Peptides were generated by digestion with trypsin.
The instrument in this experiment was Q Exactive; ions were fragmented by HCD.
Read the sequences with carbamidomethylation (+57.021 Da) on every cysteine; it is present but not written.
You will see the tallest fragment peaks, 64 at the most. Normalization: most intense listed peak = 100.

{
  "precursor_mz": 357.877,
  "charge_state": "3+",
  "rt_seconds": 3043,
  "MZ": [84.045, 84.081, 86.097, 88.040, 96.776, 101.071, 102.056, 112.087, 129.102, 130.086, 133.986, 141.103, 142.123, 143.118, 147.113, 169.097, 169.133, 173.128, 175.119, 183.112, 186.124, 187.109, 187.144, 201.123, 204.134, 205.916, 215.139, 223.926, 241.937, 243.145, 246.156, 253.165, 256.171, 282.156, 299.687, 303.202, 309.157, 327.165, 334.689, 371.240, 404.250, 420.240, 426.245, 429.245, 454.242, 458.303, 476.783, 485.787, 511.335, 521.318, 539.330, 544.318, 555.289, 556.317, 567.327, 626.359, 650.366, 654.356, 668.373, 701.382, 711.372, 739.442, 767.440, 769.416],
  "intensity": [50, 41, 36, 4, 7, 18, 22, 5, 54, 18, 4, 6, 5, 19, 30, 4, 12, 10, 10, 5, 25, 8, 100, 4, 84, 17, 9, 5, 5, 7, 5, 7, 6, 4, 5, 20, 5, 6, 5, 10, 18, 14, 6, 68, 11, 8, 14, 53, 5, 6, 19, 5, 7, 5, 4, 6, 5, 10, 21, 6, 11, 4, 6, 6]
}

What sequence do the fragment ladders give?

The precursor at m/z 357.877 with charge 3+ has a neutral mass of 1070.609 Da.

y-ion ladder, read starting at the C-terminus, from H2O plus a proton (19.018):
y1 147.113: +128.095 = K
y2 204.134: +57.021 = G
y3 303.202: +99.068 = V
y4 404.250: +101.048 = T
y ion 701.382: +297.132 = an unassigned stretch
Last y ion to whole peptide (MH+): 370.23 = an unassigned stretch

b series, N-terminal end first, starting from the mass of a proton (1.007):
b2 215.139: +214.132 = a gap that fits L/I + T (order open)
b3 371.240: +156.101 = R
b5 539.330: +168.090 = a gap that fits A + P (order open)
b6 668.373: +129.043 = E
b7 769.416: +101.043 = T
Beyond the last b ion, up to the whole peptide (MH+, less water): 284.19 = a gap that fits K + R (order open)

From these steps alone: [gap 214.132]R[gap 168.090]ETVGK.

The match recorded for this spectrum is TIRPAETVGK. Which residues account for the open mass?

The gap of 214.132 is TI, calculated 214.132.
The gap of 168.090 is PA, calculated 168.090.
Its calculated mass is 1070.608 Da, and the precursor gives 1070.609.

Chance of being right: 99%
Matched peaks:
imm(E-H2O) 84.05
imm(K-NH3) 84.08
imm(L/I) 86.10
imm(E) 102.06
imm(R-NH3) 112.09
y1-H2O 129.10
y1-NH3 130.09
int PA-CO 141.10
y1 147.11
int PA 169.10
int TV-CO 173.13
int TV-H2O 183.11
b3²⁺ 186.12
y2-NH3 187.11
a2 187.14
int TV 201.12
y2 204.13
b2 215.14
y3 303.20
b6²⁺ 334.69
b3 371.24
y4 404.25
y8-H2O²⁺ 420.24
y8²⁺ 429.25
int RPAE 454.24
y9-H2O²⁺ 476.78
y9²⁺ 485.79
a5 511.34
b5-H2O 521.32
b5 539.33
b6-H2O 650.37
b6 668.37
y7 701.38
b7 769.42